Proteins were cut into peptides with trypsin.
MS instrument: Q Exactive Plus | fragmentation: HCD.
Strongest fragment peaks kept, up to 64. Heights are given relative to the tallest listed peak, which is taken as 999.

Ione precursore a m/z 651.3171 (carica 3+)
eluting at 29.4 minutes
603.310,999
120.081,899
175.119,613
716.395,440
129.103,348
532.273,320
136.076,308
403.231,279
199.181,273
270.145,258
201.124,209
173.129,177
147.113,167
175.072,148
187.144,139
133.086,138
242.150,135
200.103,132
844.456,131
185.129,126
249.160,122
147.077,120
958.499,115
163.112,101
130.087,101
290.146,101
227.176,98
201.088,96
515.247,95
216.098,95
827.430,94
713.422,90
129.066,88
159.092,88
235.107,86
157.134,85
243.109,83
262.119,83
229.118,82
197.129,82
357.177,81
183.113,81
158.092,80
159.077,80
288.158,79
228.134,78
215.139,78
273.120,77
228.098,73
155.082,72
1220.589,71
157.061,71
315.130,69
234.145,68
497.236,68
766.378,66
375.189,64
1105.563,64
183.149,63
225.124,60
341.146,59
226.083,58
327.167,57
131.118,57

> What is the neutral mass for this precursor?
Neutral mass: 1950.929 Da; formula: (m/z − 1.00728) × 3.

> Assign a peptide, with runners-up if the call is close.
SSLSSAQADFNQLAELDR
ID confidence: high
Other candidates: none

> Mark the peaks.
y5 at 603.310, imm. F at 120.081, y1 at 175.119, y6 at 716.395, y4 at 532.273, y3 at 403.231, b3-H2O at 270.145, int SL at 201.124, int SL-CO at 173.129, b2 at 175.072, int QL at 242.150, int AQ at 200.103, y7 at 844.456, int LA at 185.129, a2 at 147.077, y8 at 958.499, y2 at 290.146, int AE at 201.088, b6-H2O at 515.247, y7-NH3 at 827.430, int LA-CO at 157.134, int NQ at 243.109, int FN at 262.119, int LD at 229.118, b4-H2O at 357.177, int SL-H2O at 183.113, y1-NH3 at 158.092, int SA at 159.077, b3 at 288.158, y2-NH3 at 273.120, y10 at 1220.589, b2-H2O at 157.061, int QAD at 315.130, b4 at 375.189, y9 at 1105.563